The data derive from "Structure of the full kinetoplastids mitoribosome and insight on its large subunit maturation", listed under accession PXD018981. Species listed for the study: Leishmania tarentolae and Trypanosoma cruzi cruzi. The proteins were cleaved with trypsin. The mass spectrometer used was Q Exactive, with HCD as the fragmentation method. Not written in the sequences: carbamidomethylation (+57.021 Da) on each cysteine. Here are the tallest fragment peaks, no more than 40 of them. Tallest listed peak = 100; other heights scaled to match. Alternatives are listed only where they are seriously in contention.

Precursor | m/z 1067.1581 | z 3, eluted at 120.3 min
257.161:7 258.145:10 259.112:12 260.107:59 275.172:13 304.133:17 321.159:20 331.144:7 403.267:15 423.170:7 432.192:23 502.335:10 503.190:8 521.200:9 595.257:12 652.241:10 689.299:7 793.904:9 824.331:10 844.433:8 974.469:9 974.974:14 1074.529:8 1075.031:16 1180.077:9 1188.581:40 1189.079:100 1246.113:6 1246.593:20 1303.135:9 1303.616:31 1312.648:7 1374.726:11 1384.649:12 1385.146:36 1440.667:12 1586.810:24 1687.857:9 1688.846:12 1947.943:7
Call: TAMQYNDPMSLMETPDEELSREEVKQK (0.99)
Precursor mass error: +0.2 ppm | Bonds covered: 12 of 26 | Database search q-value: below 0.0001 | Source protein: Mitochondrial small ribosomal subunit Rsm22 (LtaPh_2403200, A0A640KIN5) | Protein positions: 920-946 | Organism: Leishmania tarentolae
Peaks accounted for:
y2-18: 257.16
y2-17: 258.15
int. MQ: 260.11
y2: 275.17
b3: 304.13
int. AMQ: 331.14
y3: 403.27
int. MQY: 423.17
b4: 432.19
y4: 502.34
int. QYND: 521.20
b5: 595.26
int. PMSLME: 689.30
y13^2+: 793.90
b7: 824.33
y14^2+: 844.43
y16^2+: 974.47
y16^2+ 13C: 974.97
y18^2+: 1074.53
y18^2+ 13C: 1075.03
y20-17^2+: 1180.08
y20^2+: 1188.58
y20^2+ 13C: 1189.08
y11: 1374.73
y23^2+: 1384.65
y23^2+ 13C: 1385.15
y13: 1586.81
y14: 1687.86
y14 13C: 1688.85
y16: 1947.94